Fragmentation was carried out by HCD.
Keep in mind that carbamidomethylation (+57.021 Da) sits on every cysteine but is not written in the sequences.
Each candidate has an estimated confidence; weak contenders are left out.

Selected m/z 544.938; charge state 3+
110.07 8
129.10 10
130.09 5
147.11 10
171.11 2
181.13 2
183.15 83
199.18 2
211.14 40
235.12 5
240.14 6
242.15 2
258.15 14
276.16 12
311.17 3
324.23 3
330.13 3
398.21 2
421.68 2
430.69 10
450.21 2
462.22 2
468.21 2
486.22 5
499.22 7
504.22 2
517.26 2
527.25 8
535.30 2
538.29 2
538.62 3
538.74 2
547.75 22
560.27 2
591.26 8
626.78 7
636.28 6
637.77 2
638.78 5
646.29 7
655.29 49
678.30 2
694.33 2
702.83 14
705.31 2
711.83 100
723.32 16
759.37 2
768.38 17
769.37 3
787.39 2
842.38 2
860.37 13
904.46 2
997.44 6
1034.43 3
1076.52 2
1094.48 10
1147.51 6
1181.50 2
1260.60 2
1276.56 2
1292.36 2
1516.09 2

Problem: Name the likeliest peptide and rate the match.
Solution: PILGASPHHSSSGEEK
Estimated probability: 99%

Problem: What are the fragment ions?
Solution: 110.07 is imm. H | 129.10 is y1-18 | 130.09 is y1-17 | 147.11 is y1 | 171.11 is internal LG | 183.15 is a2 | 211.14 is b2 | 235.12 is internal PH | 242.15 is internal LGA | 258.15 is y2-18 | 276.16 is y2 | 324.23 is b3 | 421.68 is y8-18^2+ | 430.69 is y8^2+ | 462.22 is y4 | 499.22 is y9^2+ | 538.74 is y10-18^2+ | 547.75 is y10^2+ | 591.26 is y11^2+ | 626.78 is y12^2+ | 636.28 is y6 | 646.29 is y13-18^2+ | 655.29 is y13^2+ | 702.83 is y14-18^2+ | 705.31 is y7-18 | 711.83 is y14^2+ | 723.32 is y7 | 759.37 is y15-18^2+ | 768.38 is y15^2+ | 860.37 is y8 | 997.44 is y9 | 1094.48 is y10

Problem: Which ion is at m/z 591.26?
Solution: For m/z 591.26, the assignment is y11^2+: the last 11 residues (SPHHSSSGEEK), charge 2+.

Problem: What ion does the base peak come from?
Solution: The ion y14^2+ accounts for m/z 711.83: the last 14 residues (LGASPHHSSSGEEK), charge 2+.

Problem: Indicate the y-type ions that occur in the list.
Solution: y1, y2, y4, y6, y7, y8, y9, y10, y11, y12, y13, y14 and y15.

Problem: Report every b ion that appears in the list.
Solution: b2 and b3.